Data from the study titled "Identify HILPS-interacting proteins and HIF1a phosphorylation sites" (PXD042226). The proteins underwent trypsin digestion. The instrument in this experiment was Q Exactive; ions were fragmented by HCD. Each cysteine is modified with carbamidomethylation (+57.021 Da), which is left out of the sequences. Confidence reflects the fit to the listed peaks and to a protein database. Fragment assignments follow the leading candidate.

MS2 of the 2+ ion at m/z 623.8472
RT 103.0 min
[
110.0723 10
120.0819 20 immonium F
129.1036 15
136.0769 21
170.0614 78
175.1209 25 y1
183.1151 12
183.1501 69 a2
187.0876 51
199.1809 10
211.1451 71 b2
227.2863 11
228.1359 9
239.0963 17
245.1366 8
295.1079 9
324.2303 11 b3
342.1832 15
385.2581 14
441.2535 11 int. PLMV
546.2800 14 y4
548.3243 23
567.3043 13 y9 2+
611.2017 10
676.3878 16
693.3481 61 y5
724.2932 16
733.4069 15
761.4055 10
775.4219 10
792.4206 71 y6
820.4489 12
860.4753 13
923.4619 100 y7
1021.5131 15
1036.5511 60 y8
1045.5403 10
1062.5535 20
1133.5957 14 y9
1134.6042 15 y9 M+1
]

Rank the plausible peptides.
1. LPLMVFANWR | 99%